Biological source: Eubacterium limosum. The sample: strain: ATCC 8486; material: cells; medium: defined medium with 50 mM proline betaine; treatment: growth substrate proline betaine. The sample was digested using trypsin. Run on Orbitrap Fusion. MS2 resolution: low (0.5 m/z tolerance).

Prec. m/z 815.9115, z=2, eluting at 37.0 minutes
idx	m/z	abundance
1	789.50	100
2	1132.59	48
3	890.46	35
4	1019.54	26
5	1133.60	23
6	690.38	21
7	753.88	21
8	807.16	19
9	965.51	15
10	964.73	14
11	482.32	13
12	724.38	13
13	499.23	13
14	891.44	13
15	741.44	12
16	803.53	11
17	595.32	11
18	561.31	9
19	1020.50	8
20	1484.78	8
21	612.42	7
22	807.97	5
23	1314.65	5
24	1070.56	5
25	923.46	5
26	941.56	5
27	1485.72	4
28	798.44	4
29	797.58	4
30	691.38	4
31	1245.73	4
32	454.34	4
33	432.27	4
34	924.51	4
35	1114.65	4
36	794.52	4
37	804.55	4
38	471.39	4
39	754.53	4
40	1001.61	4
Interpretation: GVDNILESLEEDGIK
Confidence: confident
Bond coverage: 10 of 14
Order taken from the database: G1-N4, G13-I14
Peaks accounted for: y10+ at 1132.59; y8+ at 890.46; y9+ at 1019.54; y10+ M+1 at 1133.60; y6+ at 690.38; parent-H2O++ at 807.16; b5-NH3+ at 482.32; b7-NH3+ at 724.38; b5+ at 499.23; y8+ M+1 at 891.44; b7+ at 741.44; y7+ at 803.53; b6-NH3+ at 595.32; y5+ at 561.31; y9+ M+1 at 1020.50; b14+ at 1484.78; b6+ at 612.42; b12+ at 1314.65; b10+ at 1070.56; b9-H2O+ at 923.46; b9+ at 941.56; b14+ M+1 at 1485.72; y6+ M+1 at 691.38; y11+ at 1245.73; y4+ at 432.27; y10-H2O+ at 1114.65; y7+ M+1 at 804.55; a5+ at 471.39; y9-H2O+ at 1001.61